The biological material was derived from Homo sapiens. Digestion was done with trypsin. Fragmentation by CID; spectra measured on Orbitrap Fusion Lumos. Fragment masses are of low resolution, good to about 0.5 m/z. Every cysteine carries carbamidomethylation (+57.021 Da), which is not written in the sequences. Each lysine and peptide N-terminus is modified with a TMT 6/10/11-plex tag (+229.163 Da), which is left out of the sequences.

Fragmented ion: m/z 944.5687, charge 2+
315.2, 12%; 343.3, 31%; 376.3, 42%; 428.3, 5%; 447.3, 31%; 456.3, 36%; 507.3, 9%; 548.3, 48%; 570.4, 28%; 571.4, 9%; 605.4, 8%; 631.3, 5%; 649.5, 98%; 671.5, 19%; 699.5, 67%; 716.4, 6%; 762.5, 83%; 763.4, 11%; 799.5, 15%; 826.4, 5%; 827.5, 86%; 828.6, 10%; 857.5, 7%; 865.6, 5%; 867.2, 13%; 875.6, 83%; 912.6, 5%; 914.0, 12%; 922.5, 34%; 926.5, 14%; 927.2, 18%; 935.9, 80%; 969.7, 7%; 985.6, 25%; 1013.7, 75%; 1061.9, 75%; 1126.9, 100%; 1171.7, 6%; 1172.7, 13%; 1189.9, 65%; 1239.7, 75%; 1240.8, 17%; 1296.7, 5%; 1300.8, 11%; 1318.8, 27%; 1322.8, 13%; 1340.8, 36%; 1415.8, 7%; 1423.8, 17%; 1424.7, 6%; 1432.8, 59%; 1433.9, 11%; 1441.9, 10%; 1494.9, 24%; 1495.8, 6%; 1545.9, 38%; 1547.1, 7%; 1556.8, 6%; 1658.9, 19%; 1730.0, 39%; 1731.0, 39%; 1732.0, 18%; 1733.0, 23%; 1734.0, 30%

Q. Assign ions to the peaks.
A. 315.2 a1, 343.3 b1, 376.3 y1, 428.3 a2, 447.3 y2, 456.3 b2, 548.3 y3, 570.4 b3, 571.4 b3 isotope, 631.3 y4-H2O, 649.5 y4, 671.5 a4, 699.5 b4, 762.5 y5, 763.4 y5 isotope, 799.5 a5, 827.5 b5, 828.6 b5 isotope, 857.5 y6-H2O, 875.6 y6, 935.9 precursor-H2O²⁺, 985.6 a6, 1013.7 b6, 1061.9 y7, 1171.7 y8-H2O, 1172.7 y8-NH3, 1189.9 y8, 1239.7 b8, 1240.8 b8 isotope, 1300.8 y9-H2O, 1318.8 y9, 1322.8 b9-H2O, 1340.8 b9, 1415.8 y10-NH3, 1423.8 b10-H2O, 1424.7 b10-H2O isotope, 1432.8 y10, 1433.9 y10 isotope, 1441.9 b10, 1494.9 b11-H2O, 1495.8 b11-H2O isotope, 1545.9 y11

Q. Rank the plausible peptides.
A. LINEQWLLTTAK
Match confidence: 0.99

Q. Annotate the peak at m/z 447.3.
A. m/z 447.3 corresponds to y2, i.e. the last 2 residues (AK), charge 1+.

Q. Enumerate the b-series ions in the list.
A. b1, b2, b3, b4, b5, b6, b8, b9 and b10.

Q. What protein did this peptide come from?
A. Haptoglobin (HP, P00738), residues 191 to 202 (other genes whose proteins hold it: 1).

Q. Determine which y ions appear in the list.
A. y1, y2, y3, y4, y5, y6, y7, y8, y9, y10 and y11.